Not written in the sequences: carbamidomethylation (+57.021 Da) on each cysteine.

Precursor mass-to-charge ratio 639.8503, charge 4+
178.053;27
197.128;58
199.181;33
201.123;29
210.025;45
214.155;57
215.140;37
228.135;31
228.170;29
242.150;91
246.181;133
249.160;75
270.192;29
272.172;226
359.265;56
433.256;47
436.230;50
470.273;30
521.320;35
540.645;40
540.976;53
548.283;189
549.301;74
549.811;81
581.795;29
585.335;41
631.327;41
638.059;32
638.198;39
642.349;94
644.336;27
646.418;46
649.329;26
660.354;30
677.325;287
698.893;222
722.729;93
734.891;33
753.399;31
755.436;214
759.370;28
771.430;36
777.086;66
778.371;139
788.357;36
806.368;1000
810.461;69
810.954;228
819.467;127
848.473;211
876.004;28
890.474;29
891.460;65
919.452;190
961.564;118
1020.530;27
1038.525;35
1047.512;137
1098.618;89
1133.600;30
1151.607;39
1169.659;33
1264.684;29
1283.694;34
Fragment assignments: 246.181 y2 +VK, 359.265 y3 +I, 646.418 y6 +TSV, 848.473 y8 +SD, 961.564 y9 +I, 1098.618 y10 +H, 549.811 y10^2, 1169.659 y11 +A, 585.335 y11^2, 1283.694 y12 +N, 642.349 y12^2, 698.893 y13^2 +L, 755.436 y14^2 +I, 819.467 y15^2 +Q, 876.004 y16^2 +I, 270.192 b2 +RL, 433.256 b3 +Y, 548.283 b4 +D, 677.325 b5 +E, 806.368 b6 +E, 919.452 b7 +I, 1047.512 b8 +Q, 228.170 y2-18, 810.461 y15-18^2, 810.954 y15-17^2, 788.357 b6-18, 649.329 a5, 778.371 a6, 891.460 a7, 201.123 int IS, 214.155 int IQ-28, 228.135 int LN, 242.150 int IQ, 436.230 int LNAH
Match: RLYDEEIQILNAHISDTSVIVK
ID confidence: high
Modifications: none; Calculated monoisotopic mass: 2555.3595 Da; Share of listed intensity explained: 75%; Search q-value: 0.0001; Order not shown by the fragments: R1-L2, S15-D16, T17-V19, V21-K22

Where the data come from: Species in the dataset: Homo sapiens and Mus musculus. Protease used: trypsin. Instrument = Q Exactive.